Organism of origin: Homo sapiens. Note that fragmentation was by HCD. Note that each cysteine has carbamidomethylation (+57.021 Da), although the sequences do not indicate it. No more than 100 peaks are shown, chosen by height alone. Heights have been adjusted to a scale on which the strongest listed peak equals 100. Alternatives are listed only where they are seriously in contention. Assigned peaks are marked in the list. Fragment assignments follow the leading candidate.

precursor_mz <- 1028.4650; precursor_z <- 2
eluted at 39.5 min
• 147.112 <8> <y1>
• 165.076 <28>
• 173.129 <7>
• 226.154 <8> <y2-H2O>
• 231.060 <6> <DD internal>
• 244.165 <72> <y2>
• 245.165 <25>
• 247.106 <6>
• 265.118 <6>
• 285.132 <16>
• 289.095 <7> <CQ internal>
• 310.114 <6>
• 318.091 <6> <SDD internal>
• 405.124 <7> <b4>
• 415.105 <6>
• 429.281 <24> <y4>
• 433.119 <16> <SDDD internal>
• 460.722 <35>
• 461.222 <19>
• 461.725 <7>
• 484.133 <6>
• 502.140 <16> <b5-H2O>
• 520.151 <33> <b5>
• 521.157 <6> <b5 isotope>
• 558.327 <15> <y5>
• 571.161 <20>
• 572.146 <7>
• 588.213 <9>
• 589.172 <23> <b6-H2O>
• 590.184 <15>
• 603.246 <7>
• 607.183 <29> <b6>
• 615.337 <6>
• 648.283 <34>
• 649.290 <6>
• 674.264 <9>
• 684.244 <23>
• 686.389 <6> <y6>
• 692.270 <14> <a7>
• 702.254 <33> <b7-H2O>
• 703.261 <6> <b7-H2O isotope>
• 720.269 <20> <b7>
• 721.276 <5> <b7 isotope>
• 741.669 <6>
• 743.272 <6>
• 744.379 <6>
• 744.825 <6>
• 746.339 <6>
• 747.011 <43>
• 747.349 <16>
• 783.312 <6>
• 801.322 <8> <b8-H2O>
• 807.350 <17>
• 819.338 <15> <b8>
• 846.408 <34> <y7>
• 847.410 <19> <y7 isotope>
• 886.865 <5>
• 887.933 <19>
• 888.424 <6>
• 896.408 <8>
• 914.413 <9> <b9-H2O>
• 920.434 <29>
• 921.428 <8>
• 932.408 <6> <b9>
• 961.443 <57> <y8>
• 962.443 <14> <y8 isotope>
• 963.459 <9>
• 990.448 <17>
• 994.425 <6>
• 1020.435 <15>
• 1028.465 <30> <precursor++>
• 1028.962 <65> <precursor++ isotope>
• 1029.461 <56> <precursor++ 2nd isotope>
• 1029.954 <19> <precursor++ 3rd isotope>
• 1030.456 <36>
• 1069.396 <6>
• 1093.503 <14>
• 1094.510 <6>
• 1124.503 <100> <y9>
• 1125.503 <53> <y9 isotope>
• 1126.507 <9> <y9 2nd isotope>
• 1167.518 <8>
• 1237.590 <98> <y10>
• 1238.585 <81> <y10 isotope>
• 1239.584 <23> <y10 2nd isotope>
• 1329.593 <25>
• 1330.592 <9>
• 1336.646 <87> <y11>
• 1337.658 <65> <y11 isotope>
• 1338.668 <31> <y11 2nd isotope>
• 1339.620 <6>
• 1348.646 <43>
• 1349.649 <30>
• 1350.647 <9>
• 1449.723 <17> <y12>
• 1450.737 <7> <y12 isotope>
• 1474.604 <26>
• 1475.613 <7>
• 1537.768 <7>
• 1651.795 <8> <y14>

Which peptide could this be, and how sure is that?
{"SSDDDSIVLYDCQEGKPK": "firm, 99%"}